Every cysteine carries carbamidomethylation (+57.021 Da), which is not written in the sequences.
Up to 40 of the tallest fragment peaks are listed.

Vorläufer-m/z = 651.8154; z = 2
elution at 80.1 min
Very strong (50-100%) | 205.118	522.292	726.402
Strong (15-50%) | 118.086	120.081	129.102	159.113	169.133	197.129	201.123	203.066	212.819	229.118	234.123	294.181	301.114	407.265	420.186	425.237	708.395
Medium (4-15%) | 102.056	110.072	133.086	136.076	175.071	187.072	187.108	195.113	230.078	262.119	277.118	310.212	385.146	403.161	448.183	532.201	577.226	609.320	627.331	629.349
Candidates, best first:
* ADNFEPPVLDSV	very high
Formula: C58H87N13O21
Monoisotopic mass: 1301.6139 Da
Mass error: +1.8 ppm
Matched intensity: 63%
Backbone bonds with an ion: 7 of 11
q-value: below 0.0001
Protein: Small ribosomal subunit protein eS1 (DPMN_115966, A0A9D4KNV9)
Protein positions: 251-262
Observed mass: 1301.616 Da
Order not shown by the fragments: A1-D2, P7-D10
Annotation:
102.056 → imm E
118.086 → y1
120.081 → imm F
187.072 → b2
187.108 → y2-H2O
205.118 → y2
294.181 → int. PPV
301.114 → b3
310.212 → int. PVL
407.265 → int. PPVL
420.186 → a4
425.237 → int. PVLD
448.183 → b4
522.292 → int. PPVLD
577.226 → b5
609.320 → int. PPVLDS
629.349 → y6
708.395 → y7-H2O
726.402 → y7

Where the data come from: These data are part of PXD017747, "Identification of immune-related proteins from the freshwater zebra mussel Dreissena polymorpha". The origin of the sample is Dreissena polymorpha. Proteins were digested with trypsin. Instrument for these spectra: Q Exactive HF.